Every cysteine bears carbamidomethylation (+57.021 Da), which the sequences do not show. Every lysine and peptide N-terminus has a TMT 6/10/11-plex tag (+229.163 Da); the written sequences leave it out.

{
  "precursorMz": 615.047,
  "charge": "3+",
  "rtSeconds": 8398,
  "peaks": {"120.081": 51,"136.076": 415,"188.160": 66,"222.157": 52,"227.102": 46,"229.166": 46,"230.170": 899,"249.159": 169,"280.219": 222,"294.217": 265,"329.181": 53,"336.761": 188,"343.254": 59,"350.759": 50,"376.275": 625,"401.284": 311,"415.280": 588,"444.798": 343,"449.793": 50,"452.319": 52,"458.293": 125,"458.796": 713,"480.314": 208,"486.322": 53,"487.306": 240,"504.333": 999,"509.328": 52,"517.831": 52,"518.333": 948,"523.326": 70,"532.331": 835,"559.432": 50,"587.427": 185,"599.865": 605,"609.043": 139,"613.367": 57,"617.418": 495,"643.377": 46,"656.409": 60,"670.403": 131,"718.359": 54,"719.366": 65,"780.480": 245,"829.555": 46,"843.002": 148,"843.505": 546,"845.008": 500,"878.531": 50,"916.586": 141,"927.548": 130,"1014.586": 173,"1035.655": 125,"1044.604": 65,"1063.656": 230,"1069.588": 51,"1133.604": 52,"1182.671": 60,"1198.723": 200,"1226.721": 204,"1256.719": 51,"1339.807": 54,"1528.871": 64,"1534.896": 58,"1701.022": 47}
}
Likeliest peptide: KLESFYIQK
Certainty: high
Mods: only the fixed ones | Protein: Beta-hexosaminidase subunit beta (HEXB, P07686) | Precursor neutral mass: 1842.119 Da
Peak assignments:
| m/z | ion |
|---|---|
| 504.333 | y2+ |
| 230.170 | cleaved tag |
| 532.331 | b5++ |
| 458.796 | b4++ |
| 376.275 | y1+ |
| 415.280 | b3++ |
| 617.418 | y3+ |
| 136.076 | imm(Y) |
| 294.217 | b1++ |
| 780.480 | y4+ |
| 487.306 | y2-NH3+ |
| 1063.656 | b5+ |
| 1226.721 | b6+ |
| 1198.723 | a6+ |
| 587.427 | b1+ |
| 1014.586 | y6+ |
| 916.586 | b4+ |
| 609.043 | precursor-H2O+++ |
| 670.403 | b7++ |
| 927.548 | y5+ |
| 1035.655 | a5+ |
| 523.326 | b5-H2O++ |
| 1339.807 | b7+ |
| 486.322 | y2-H2O+ |
| 120.081 | imm(F) |
| 449.793 | b4-H2O++ |
| 559.432 | a1+ |
| 350.759 | b2++ |
| 829.555 | b3+ |

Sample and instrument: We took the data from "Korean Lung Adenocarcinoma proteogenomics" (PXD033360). The sample derives from Homo sapiens. Conditions of this sample: material: lung tissue; clinical group: never-smoker lung adenocarcinoma without EGFR or ALK alteration; extract: tryptic peptides, high-pH reversed-phase fraction, global proteome; fraction: 24. Peptides were produced with trypsin as the protease. Peptides were fragmented with HCD and the spectra were recorded on Q Exactive.